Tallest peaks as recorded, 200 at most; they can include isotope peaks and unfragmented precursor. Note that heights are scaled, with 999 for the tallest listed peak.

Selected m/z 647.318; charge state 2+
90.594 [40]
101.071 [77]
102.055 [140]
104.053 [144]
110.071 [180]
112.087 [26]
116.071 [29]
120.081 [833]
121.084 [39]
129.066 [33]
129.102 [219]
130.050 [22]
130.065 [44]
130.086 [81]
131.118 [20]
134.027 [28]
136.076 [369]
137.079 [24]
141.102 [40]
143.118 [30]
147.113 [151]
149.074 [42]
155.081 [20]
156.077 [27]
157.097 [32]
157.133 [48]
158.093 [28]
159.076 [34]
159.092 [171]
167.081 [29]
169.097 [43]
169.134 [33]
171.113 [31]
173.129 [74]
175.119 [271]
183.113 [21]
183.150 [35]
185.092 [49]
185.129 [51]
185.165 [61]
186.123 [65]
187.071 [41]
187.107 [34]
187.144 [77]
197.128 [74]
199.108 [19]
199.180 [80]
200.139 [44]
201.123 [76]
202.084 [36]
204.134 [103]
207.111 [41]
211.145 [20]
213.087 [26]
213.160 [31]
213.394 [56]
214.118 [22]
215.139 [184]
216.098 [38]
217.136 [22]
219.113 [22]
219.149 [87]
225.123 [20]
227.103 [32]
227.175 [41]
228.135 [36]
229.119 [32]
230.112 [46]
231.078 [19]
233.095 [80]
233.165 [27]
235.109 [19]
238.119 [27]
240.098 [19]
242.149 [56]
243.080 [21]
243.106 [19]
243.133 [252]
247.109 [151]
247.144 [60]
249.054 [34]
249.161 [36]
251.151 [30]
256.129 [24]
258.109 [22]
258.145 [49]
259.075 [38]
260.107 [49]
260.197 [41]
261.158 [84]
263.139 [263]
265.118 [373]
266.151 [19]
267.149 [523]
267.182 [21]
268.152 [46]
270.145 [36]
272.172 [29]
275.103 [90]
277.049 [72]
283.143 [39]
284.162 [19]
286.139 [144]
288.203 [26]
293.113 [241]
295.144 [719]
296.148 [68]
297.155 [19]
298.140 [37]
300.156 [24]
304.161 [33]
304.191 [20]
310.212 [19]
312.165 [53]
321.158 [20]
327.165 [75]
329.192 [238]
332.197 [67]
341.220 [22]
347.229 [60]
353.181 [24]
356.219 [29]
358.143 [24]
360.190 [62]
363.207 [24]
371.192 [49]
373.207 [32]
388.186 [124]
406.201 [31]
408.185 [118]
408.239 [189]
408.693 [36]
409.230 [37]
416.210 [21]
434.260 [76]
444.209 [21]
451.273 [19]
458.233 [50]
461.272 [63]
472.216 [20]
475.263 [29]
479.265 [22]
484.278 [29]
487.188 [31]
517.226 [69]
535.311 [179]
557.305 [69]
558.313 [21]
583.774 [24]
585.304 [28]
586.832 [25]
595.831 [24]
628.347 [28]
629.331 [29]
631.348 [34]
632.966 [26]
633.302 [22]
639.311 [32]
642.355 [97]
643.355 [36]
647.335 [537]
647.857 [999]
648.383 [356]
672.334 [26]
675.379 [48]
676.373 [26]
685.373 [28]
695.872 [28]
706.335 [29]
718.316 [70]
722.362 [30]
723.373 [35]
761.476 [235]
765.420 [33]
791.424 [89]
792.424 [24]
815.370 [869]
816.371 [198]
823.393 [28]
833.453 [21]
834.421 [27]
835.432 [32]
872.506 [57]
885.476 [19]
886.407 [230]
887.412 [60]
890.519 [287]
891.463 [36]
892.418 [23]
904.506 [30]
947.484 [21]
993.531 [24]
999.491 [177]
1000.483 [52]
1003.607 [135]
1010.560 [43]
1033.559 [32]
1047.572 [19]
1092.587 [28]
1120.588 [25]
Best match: FFLAPC(+58.01)VEPGR
Est. probability: 99%
Explained intensity: 30% | Bonds covered: 8 of 10 | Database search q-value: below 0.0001 | Neutral mass: 1292.621 Da | Order not shown by the fragments: P9-G10
Marked peaks:
ion	m/z
imm. E	102.055
imm. R-NH3	112.087
imm. F	120.081
imm. F+i	121.084
y1-NH3	158.093
y1	175.119
a2	267.149
a2+i	268.152
b2	295.144
b2+i	296.148
y3-NH3	312.165
y3	329.192
internal FLA	332.197
internal PC(+58.01)V	358.143
y7(2+)	408.185
a4	451.273
y4	458.233
b4	479.265
internal PC(+58.01)VE	487.188
y5	557.305
y5+i	558.313
y6	718.316
y7	815.370
y7+i	816.371
y8	886.407
y8+i	887.412
y9	999.491

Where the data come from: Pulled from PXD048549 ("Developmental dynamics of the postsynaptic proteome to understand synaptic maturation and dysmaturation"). The study's record names Callithrix jacchus and Mus musculus. Sample conditions: health: normal; time: adult; extract: postsynaptic density fraction. Digested with trypsin. Which instrument and fragmentation? Q Exactive HF-X and HCD.